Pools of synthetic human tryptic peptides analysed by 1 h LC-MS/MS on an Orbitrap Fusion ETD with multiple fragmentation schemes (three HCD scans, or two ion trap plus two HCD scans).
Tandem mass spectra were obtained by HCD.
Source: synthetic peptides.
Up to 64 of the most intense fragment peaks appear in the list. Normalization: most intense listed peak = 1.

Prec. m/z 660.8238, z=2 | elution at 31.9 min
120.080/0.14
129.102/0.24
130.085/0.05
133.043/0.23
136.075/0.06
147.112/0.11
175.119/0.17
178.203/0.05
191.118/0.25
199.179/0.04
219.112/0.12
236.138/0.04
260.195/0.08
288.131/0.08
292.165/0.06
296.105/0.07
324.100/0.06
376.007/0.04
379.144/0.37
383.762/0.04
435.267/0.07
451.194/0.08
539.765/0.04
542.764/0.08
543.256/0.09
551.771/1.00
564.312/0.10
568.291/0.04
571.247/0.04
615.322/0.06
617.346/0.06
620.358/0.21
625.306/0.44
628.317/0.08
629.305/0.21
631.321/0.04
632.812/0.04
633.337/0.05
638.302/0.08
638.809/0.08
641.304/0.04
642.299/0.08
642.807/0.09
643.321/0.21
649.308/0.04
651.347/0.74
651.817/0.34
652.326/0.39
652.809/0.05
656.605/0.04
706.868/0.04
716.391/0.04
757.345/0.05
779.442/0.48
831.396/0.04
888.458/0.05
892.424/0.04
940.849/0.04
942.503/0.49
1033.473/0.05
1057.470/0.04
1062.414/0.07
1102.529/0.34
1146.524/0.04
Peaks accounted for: 551.771 -> y8^2; 651.347 -> y5; 942.503 -> y7; 779.442 -> y6; 625.306 -> y9^2; 379.144 -> b3; 1102.529 -> y8; 651.817 -> parent-H2O^2; 191.118 -> a2; 133.043 -> Imm-C(cam); 175.119 -> y1; 120.080 -> Imm-F; 219.112 -> b2; 564.312 -> y4; 543.256 -> y8-NH3^2; 542.764 -> y8-H2O^2; 296.105 -> int. C(cam)Y-CO; 435.267 -> y3; 324.100 -> int. C(cam)Y; 136.075 -> Imm-Y; 292.165 -> int. YK; 633.337 -> y5-H2O; 757.345 -> b6; 1146.524 -> b9
Peptide call: AFC(cam)YKSEFIR
Confidence: very strong
Modifications: carbamidomethylation on C3 | Elemental formula: C61H89N15O16S | Error: -0.1 ppm